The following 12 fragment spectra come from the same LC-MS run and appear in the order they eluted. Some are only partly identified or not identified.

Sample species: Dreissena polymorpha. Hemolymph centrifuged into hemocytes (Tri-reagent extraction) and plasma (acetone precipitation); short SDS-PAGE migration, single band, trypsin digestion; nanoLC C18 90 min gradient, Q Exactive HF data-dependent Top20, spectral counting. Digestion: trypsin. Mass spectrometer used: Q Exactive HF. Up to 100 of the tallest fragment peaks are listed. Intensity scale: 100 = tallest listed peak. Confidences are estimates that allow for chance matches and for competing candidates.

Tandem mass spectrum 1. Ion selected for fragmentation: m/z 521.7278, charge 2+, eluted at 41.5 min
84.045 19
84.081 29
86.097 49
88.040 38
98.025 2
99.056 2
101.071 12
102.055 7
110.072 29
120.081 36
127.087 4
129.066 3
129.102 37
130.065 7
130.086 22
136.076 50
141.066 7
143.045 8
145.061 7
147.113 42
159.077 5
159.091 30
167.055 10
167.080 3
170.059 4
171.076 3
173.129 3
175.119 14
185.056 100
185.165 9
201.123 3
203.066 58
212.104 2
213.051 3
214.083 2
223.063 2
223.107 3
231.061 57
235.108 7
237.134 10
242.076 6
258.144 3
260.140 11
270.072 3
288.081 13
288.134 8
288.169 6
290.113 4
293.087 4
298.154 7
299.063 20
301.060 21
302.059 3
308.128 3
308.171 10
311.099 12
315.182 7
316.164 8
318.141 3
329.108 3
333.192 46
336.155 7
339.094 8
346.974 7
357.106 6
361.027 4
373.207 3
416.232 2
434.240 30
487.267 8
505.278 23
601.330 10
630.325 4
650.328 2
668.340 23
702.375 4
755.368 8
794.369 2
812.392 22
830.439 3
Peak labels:
147.113 y1
333.192 y2
434.240 y3
505.278 y4
668.340 y5
755.368 y6
812.392 y7
231.061 b2
288.081 b3
129.102 y1-H2O
130.086 y1-NH3
315.182 y2-H2O
316.164 y2-NH3
416.232 y3-H2O
487.267 y4-H2O
650.328 y5-H2O
213.051 b2-H2O
270.072 b3-H2O
357.106 b4-H2O
88.040 a1
203.066 a2
145.061 GS internal
235.108 YA internal
260.140 TW-CO internal
288.134 TW internal
336.155 YAT internal
84.081 K-NH3 immonium
136.076 Y immonium
159.091 W immonium
Assignment: DDGSYATWK, fair, 75% or anything else, speculative, 25%

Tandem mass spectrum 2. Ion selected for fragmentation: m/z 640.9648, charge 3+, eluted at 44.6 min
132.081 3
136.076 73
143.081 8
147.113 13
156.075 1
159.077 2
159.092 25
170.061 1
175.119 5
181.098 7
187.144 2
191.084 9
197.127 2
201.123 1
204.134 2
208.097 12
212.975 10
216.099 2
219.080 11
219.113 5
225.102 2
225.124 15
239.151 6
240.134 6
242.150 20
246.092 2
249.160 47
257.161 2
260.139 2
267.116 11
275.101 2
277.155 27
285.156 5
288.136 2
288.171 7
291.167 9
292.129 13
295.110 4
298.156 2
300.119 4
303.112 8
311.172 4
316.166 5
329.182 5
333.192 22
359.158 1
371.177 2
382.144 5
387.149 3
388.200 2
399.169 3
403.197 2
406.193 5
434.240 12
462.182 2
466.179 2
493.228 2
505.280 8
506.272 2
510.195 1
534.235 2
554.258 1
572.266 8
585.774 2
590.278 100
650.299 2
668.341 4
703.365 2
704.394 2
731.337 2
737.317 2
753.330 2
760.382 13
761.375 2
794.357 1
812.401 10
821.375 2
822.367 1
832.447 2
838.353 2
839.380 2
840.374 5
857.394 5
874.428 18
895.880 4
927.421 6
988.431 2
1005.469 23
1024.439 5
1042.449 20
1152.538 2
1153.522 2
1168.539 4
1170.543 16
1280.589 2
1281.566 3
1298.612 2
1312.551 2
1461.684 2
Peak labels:
147.113 y1
333.192 y2
434.240 y3
505.280 y4
668.341 y5
812.401 y7
927.421 y8
1042.449 y9
1170.543 y10
585.774 y10²⁺
1298.612 y11
731.337 y12²⁺
840.374 y14²⁺
242.150 b2
329.182 b3
316.166 y2-NH3
1024.439 y9-H2O
1152.538 y10-H2O
1153.522 y10-NH3
1280.589 y11-H2O
1281.566 y11-NH3
225.124 b2-NH3
311.172 b3-H2O
359.158 KDD internal
382.144 SMY internal
136.076 Y immonium
159.092 W immonium
Assignment: LQSMYQKDDGSYATWK, fair, 75% or anything else, speculative, 25%

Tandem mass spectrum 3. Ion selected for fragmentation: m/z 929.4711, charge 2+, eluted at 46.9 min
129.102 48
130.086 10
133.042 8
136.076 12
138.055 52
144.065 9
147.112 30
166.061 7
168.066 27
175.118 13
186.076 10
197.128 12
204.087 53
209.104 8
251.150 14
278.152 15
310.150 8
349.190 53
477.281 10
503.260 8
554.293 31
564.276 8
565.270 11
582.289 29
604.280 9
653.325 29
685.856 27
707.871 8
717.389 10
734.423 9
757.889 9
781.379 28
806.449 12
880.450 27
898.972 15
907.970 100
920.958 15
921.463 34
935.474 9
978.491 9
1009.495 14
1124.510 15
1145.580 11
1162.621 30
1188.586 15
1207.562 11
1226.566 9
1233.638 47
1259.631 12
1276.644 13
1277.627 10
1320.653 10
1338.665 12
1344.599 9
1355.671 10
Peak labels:
147.112 y1
278.152 y2
349.190 y3
734.423 y6
978.491 y8
1276.644 y11
757.889 y13²⁺
582.289 b5
653.325 b6
781.379 b7
880.450 b8
1009.495 b9
1124.510 b10
1338.665 b12
129.102 y1-H2O
130.086 y1-NH3
503.260 y4-NH3
717.389 y6-NH3
1188.586 y10-NH3
1259.631 y11-NH3
197.128 b2-H2O
564.276 b5-H2O
1207.562 b11-H2O
604.280 b11-H2O²⁺
1320.653 b12-H2O
554.293 a5
920.958 prec-NH3²⁺
310.150 THA internal
Assignment: ITETHAQVEDTLK[Carbamyl]AMK, good, 90%
Molecular formula: C78H132N22O28S
Cleavages seen: 11 of 15
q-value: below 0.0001
Order taken from the database: I1-E3, T4-H5, T11-L12

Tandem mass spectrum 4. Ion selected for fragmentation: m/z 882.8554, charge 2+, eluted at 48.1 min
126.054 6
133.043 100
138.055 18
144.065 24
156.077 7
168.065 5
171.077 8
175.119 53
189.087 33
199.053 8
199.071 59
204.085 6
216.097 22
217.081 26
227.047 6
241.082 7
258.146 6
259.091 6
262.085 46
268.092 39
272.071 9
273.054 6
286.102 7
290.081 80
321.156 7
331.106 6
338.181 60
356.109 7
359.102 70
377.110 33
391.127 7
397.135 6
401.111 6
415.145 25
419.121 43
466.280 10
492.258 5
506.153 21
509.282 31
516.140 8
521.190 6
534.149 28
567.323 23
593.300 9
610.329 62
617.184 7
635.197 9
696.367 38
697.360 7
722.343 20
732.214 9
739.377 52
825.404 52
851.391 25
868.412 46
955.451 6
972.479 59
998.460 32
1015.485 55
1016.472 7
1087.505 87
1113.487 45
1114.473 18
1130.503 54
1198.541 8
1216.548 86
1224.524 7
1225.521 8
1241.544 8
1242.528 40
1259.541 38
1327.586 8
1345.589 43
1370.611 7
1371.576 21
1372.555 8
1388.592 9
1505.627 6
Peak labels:
175.119 y1
338.181 y2
509.282 y3
610.329 y4
739.377 y5
868.412 y6
1015.485 y7
1130.503 y8
1259.541 y9
1388.592 y10
217.081 b2
377.110 b3
506.153 b4
635.197 b5
321.156 y2-NH3
492.258 y3-NH3
593.300 y4-NH3
722.343 y5-NH3
851.391 y6-NH3
998.460 y7-NH3
1113.487 y8-NH3
1241.544 y9-H2O
1242.528 y9-NH3
1371.576 y10-NH3
199.071 b2-H2O
359.102 b3-H2O
617.184 b5-H2O
732.214 b6-H2O
189.087 a2
241.082 EE-H2O internal
259.091 EE internal
262.085 TC[Carbamidomethyl] internal
272.071 C[Carbamidomethyl]E-H2O internal
290.081 C[Carbamidomethyl]E internal
391.127 TC[Carbamidomethyl]E internal
401.111 C[Carbamidomethyl]EE-H2O internal
419.121 C[Carbamidomethyl]EE internal
521.190 EEDF internal
534.149 C[Carbamidomethyl]EED internal
133.043 C(cam) immonium
Assignment: DTC[Carbamidomethyl]EEDFEETK[Carbamyl]YR, good, 90%
Molecular formula: C72H105N19O31S
Cleavages seen: 11 of 12
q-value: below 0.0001
Order taken from the database: D1-T2

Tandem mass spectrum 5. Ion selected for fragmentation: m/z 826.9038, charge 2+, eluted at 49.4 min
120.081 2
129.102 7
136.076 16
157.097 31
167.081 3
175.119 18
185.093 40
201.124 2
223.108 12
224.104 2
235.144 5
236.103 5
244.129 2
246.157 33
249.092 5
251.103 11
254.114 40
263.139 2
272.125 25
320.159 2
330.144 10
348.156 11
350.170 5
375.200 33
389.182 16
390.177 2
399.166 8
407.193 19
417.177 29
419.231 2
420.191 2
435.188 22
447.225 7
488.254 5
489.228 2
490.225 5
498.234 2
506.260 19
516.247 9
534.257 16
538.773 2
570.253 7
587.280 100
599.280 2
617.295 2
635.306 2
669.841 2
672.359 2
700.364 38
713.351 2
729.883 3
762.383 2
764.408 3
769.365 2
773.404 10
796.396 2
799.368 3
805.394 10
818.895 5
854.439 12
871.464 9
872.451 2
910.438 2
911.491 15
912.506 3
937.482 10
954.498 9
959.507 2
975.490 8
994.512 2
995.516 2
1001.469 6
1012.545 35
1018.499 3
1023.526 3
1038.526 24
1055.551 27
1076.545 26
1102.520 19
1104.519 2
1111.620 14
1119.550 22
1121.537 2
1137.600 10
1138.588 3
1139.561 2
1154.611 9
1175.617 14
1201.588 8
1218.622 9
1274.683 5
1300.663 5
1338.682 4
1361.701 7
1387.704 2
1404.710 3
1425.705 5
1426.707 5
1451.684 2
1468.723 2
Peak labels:
175.119 y1
246.157 y2
375.200 y3
490.225 y4
587.280 y5
700.364 y6
871.464 y7
1018.499 y8
1119.550 y9
1218.622 y10
1468.723 y12
185.093 b2
272.125 b3
435.188 b4
534.257 b5
635.306 b6
570.253 y5-NH3
854.439 y7-NH3
954.498 y8-CH4SO
1001.469 y8-NH3
1055.551 y9-CH4SO
1102.520 y9-NH3
1201.588 y10-NH3
1404.710 y12-CH4SO
1451.684 y12-NH3
167.081 b2-H2O
254.114 b3-H2O
417.177 b4-H2O
516.247 b5-H2O
617.295 b6-H2O
157.097 a2
244.129 a3
407.193 a4
506.260 a5
201.124 VT internal
223.108 SY-CO internal
235.144 YV-CO internal
249.092 TM[Oxidation] internal
251.103 SY internal
263.139 YV internal
330.144 PSY-H2O internal
348.156 PSY internal
350.170 SYV internal
420.191 TM[Oxidation]K[Carbamyl] internal
447.225 PSYV internal
136.076 Y immonium
Assignment: SPSYVTM[Oxidation]K[Carbamyl]LPDEAR, good, 90%
Molecular formula: C70H113N19O25S
Cleavages seen: 12 of 13
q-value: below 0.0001
Order taken from the database: S1-P2

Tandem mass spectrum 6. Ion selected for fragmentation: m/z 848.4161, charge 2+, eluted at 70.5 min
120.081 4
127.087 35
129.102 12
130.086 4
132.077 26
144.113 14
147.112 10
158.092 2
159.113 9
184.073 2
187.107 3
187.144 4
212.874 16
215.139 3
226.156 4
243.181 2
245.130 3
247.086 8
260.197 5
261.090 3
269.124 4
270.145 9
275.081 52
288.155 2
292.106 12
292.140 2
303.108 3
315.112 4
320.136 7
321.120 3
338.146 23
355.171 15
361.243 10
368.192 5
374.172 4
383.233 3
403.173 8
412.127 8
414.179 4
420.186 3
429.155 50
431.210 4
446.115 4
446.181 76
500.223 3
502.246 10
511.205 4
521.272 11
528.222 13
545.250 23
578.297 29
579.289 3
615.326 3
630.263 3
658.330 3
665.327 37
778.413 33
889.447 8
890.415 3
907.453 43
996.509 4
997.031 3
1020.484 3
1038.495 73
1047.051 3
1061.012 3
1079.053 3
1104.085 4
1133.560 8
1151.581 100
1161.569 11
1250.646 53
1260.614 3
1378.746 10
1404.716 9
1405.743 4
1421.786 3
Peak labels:
147.112 y1
260.197 y2
361.243 y3
521.272 y4
578.297 y5
665.327 y6
778.413 y7
907.453 y8
1038.495 y9
1151.581 y10
1250.646 y11
275.081 b2
446.181 b3
545.250 b4
658.330 b5
129.102 y1-H2O
130.086 y1-NH3
889.447 y8-H2O
1020.484 y9-H2O
1133.560 y10-H2O
1404.716 y12-NH3
429.155 b3-NH3
528.222 b4-NH3
247.086 a2
187.144 TL-CO internal
215.139 TL internal
245.130 LM internal
261.090 ME internal
374.172 LME internal
Assignment: NC[Carbamidomethyl]K[Carbamyl]VLMELSGC[Carbamidomethyl]TLK, good, 90%
Molecular formula: C69H122N20O23S3
Cleavages seen: 12 of 13
Order taken from the database: N1-C2

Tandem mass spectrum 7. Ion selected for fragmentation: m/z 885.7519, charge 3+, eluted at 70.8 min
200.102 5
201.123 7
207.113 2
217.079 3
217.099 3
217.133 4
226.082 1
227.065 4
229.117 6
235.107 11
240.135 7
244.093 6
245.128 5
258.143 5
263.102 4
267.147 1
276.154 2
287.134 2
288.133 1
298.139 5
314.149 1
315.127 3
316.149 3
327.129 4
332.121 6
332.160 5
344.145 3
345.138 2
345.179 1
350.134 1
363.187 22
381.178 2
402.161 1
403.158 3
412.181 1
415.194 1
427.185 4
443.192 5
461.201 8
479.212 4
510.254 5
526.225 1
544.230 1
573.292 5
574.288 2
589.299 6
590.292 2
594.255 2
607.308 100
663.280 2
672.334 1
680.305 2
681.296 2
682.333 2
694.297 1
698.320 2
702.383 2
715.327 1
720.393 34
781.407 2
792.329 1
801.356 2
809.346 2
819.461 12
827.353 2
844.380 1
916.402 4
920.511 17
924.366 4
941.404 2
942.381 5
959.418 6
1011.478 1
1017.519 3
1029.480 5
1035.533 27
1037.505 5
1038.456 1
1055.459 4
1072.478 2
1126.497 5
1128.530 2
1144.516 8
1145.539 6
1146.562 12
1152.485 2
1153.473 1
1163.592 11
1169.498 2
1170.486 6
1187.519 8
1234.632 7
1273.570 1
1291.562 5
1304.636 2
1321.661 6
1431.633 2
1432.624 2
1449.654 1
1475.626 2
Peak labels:
276.154 y2
363.187 y3
510.254 y4
607.308 y5
720.393 y6
819.461 y7
920.511 y8
1035.533 y9
1163.592 y10
1234.632 y11
1321.661 y12
258.143 b2
544.230 b5
715.327 b6
844.380 b7
959.418 b8
1072.478 b9
1187.519 b10
594.255 b10²⁺
345.179 y3-H2O
589.299 y5-H2O
702.383 y6-H2O
1017.519 y9-H2O
1146.562 y10-NH3
573.292 y10-H2O²⁺
1304.636 y12-NH3
240.135 b2-H2O
298.139 b3-NH3
412.181 b4-H2O
526.225 b5-H2O
698.320 b6-NH3
827.353 b7-NH3
941.404 b8-H2O
942.381 b8-NH3
1055.459 b9-NH3
1169.498 b10-H2O
1170.486 b10-NH3
1475.626 b13-NH3
200.102 AQ internal
201.123 TV internal
207.113 FS-CO internal
217.133 PF-CO internal
229.117 DI internal
235.107 FS internal
244.093 QD internal
245.128 PF internal
263.102 DF internal
287.134 SAQ internal
314.149 PFS-H2O internal
315.127 AQD internal
316.149 DTV internal
327.129 QDT-H2O internal
332.121 DFS-H2O internal
332.160 PFS internal
344.145 DID internal
345.138 QDT internal
350.134 DFS internal
402.161 SAQD internal
415.194 NK[Carbamyl]E internal
461.201 PFSE internal
Assignment: EKGDNK[Carbamyl]EDIDFSAQDTVLPFSEK, good, 90%
Molecular formula: C114H175N29O44
Cleavages seen: 18 of 22
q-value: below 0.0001
Order taken from the database: E1-K2, G3-N5, E22-K23

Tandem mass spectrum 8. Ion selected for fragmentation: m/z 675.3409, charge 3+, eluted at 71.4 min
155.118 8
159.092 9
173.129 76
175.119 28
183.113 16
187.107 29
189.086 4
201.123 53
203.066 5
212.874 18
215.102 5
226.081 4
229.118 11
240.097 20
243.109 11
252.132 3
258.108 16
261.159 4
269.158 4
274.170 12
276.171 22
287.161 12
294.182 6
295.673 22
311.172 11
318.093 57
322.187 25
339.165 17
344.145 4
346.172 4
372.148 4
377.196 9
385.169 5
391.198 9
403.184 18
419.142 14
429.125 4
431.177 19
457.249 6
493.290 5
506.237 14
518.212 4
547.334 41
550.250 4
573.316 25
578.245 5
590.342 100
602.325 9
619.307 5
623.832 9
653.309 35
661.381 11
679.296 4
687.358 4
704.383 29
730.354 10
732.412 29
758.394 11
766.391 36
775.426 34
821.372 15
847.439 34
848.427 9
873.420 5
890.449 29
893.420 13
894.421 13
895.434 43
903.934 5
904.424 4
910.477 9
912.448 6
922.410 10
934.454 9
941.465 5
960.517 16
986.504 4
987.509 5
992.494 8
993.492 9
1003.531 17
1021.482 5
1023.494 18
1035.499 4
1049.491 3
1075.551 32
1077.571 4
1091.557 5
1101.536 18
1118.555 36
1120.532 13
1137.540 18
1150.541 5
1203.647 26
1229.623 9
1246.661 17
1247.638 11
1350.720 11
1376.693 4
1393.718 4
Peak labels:
175.119 y1
322.187 y2
493.290 y3
590.342 y4
295.673 y4²⁺
704.383 y5
775.426 y6
890.449 y7
1003.531 y8
1118.555 y9
1246.661 y10
623.832 y10²⁺
1393.718 y11
912.448 y15²⁺
201.123 b2
403.184 b4
518.212 b5
1021.482 b9
573.316 y4-NH3
287.161 y4-NH3²⁺
687.358 y5-NH3
758.394 y6-NH3
873.420 y7-NH3
986.504 y8-NH3
1101.536 y9-NH3
1229.623 y10-NH3
1376.693 y11-NH3
903.934 y15-NH3²⁺
183.113 b2-H2O
385.169 b4-H2O
173.129 a2
993.492 a9
189.086 TS internal
203.066 SD internal
229.118 DL internal
261.159 LF internal
276.171 FK internal
318.093 SDD internal
344.145 DDL internal
391.198 FKD internal
419.142 TSDD internal
431.177 SDDL internal
Assignment: VTSDDLFKDIDANPK[Carbamyl]FR, good, 90%
Molecular formula: C89H138N24O30
Cleavages seen: 14 of 16
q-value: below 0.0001
Order taken from the database: V1-T2, S3-D4

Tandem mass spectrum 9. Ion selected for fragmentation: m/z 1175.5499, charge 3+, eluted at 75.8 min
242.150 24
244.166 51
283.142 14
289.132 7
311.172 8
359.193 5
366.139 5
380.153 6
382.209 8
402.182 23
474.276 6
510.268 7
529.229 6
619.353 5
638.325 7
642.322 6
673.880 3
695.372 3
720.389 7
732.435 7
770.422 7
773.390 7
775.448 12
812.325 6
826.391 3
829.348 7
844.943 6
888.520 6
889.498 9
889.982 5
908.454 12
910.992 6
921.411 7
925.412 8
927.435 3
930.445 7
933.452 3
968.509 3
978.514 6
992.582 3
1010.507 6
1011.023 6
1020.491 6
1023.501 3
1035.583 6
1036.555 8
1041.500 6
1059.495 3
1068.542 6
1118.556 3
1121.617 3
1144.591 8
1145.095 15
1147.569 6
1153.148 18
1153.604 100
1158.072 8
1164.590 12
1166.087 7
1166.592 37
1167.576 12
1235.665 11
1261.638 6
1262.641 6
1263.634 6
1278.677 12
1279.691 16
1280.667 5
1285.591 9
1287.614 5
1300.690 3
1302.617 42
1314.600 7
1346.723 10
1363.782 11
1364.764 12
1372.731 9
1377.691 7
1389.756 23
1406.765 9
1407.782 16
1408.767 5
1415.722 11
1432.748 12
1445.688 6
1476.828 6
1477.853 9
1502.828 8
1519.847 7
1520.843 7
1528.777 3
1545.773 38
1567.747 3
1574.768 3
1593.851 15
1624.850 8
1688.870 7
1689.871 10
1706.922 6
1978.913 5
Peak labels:
244.166 y2
359.193 y3
619.353 y5
720.389 y6
908.454 y8
1164.590 y10
1263.634 y11
1377.691 y12
1545.773 y14
773.390 y14²⁺
1302.617 y23²⁺
242.150 b2
402.182 b3
283.142 PAN internal
382.209 PANV internal
510.268 PANVQ internal
638.325 PANVQQ internal
Assignment: LQC[Carbamidomethyl]MGTEVEC[Carbamidomethyl]KPIGC[Carbamidomethyl]TIPANVQQGMTLFDPK with an M+2 precursor, good, 90%
Molecular formula: C149H244N40O48S5
Cleavages seen: 12 of 30
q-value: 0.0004
Order taken from the database: L1-Q2, M4-V8, E9-I17, P18-A19, G24-M25, L27-F28, P30-K31

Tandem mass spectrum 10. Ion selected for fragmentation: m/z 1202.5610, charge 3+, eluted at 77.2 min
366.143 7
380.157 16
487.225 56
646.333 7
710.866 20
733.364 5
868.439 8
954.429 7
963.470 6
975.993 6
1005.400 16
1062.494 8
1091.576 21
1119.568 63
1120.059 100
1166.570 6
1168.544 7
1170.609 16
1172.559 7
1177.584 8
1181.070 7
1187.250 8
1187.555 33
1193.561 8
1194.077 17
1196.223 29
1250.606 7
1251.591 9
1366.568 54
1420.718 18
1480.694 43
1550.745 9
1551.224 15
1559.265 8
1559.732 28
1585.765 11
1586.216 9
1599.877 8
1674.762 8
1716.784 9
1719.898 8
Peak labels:
646.333 y5
733.364 y6
963.470 y8
1480.694 y12
975.993 y16²⁺
1119.568 y19²⁺
1250.606 y21²⁺
487.225 b4
1005.400 b8
1366.568 b11
1062.494 b18²⁺
1168.544 y20-NH3²⁺
1550.745 y26-NH3²⁺
1196.223 prec-NH3³⁺
Assignment: TRNDQC[Carbamidomethyl]TEVFDSSLSNLRPC[Carbamidomethyl]FLMVSPNPYR with an M+2 precursor, fair, 80% or TRNDQC[Carbamidomethyl]TEVFDSSLSN[Deamidated]LRPC[Carbamidomethyl]FLMVSPNPYR with an M+1 precursor, speculative, 5%
Deamidation and a 13C precursor both add about 1 Da.

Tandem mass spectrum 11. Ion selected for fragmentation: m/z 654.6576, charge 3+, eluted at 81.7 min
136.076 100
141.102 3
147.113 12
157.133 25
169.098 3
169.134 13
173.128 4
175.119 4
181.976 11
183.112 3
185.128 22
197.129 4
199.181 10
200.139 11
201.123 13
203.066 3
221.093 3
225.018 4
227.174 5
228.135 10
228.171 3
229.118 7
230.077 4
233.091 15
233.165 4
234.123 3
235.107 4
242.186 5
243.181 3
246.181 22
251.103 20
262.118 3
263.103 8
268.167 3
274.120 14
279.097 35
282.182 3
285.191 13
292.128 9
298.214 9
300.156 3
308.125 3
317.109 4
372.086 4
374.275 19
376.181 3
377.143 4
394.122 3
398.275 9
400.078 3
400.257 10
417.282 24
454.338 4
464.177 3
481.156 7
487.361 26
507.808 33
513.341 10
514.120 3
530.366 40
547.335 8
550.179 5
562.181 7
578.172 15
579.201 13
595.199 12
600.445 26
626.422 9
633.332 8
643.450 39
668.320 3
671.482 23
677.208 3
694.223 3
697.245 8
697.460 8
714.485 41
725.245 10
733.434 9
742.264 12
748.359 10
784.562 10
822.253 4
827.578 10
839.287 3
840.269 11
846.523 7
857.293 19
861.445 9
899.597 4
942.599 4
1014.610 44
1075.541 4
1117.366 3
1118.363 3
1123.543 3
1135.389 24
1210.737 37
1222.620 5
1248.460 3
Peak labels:
147.113 y1
246.181 y2
417.282 y3
530.366 y4
643.450 y5
714.485 y6
827.578 y7
942.599 y8
279.097 b2
481.156 b4
595.199 b5
742.264 b6
857.293 b7
1135.389 b9
1248.460 b10
228.171 y2-H2O
400.257 y3-NH3
513.341 y4-NH3
626.422 y5-NH3
697.460 y6-NH3
578.172 b5-NH3
725.245 b6-NH3
839.287 b7-H2O
840.269 b7-NH3
1117.366 b9-H2O
1118.363 b9-NH3
251.103 a2
157.133 LA-CO internal
185.128 LA internal
199.181 LL-CO internal
201.123 DL-CO internal
203.066 DS internal
227.174 LL internal
229.118 DL internal
230.077 DN internal
234.123 NF-CO internal
235.107 FD-CO internal
262.118 NF internal
263.103 FD internal
285.191 LK[Carbamyl] internal
298.214 LAL internal
300.156 DLA internal
317.109 SDN internal
377.143 DNF internal
394.122 DYD internal
398.275 LLK[Carbamyl] internal
464.177 SDNF internal
136.076 Y immonium
Assignment: YDSDNFDYDLALLK[Carbamyl]VK, good, 90%
Molecular formula: C89H132N20O30
Cleavages seen: 13 of 15
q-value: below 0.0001
Order taken from the database: Y1-D2, S3-D4

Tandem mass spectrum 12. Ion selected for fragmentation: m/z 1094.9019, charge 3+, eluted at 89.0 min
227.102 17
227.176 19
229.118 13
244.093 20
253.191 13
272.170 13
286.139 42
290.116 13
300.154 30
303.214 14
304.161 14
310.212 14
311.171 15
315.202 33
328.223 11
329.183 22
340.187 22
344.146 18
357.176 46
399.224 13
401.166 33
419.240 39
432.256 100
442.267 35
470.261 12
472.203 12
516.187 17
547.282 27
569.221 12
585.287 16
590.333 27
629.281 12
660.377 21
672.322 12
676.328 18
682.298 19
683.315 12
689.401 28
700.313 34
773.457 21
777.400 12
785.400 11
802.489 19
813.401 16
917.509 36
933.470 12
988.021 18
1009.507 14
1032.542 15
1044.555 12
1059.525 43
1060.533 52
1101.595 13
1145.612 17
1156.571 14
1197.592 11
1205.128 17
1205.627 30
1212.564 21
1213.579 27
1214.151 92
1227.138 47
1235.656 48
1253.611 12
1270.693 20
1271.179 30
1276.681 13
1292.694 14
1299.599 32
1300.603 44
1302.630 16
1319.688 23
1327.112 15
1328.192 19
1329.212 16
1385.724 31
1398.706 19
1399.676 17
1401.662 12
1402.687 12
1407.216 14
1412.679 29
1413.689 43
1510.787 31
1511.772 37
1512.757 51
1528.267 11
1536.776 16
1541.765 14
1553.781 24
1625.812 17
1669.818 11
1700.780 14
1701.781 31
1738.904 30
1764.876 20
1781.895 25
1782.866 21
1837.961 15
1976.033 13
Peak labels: none
Assignment: no confident match